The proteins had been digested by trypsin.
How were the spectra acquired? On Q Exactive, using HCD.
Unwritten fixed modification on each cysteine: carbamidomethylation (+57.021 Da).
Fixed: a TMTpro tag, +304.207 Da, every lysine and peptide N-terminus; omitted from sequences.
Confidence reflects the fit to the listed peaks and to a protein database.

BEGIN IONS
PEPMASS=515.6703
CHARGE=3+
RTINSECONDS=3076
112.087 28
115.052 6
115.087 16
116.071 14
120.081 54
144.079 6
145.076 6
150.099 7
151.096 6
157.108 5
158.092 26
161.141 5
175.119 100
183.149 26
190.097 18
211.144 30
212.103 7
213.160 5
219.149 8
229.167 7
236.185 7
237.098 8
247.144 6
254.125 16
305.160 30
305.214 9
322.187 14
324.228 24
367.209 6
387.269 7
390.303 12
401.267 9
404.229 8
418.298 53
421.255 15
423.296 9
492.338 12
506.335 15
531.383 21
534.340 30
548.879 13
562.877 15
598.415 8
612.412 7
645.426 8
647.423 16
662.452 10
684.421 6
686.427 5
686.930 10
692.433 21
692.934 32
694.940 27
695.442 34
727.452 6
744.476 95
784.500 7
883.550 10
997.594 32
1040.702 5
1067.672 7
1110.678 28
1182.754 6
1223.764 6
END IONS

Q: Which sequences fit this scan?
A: {"LINRPIIVFR": 0.99}

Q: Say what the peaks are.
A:
175.119	y1
322.187	y2
421.255	y3
534.340	y4
647.423	y5
744.476	y6
418.298	b1
531.383	b2
645.426	b3
401.267	b4^2
506.335	b6^2
562.877	b7^2
612.412	b8^2
157.108	y1-H2O
158.092	y1-NH3
305.160	y2-NH3
404.229	y3-NH3
727.452	y6-NH3
883.550	y7-NH3
997.594	y8-NH3
1110.678	y9-NH3
784.500	b4-NH3
390.303	a1
183.149	int(PI-CO)
211.144	int(PI)
213.160	int(IV)
219.149	int(VF-CO)
247.144	int(VF)
324.228	int(PII)
423.296	int(PIIV)
112.087	imm(R-NH3)
120.081	imm(F)
305.214	cleaved tag

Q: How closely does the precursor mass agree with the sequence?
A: Calculated m/z 515.6702 implies an error of +0.2 ppm.

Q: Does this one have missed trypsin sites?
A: Zero.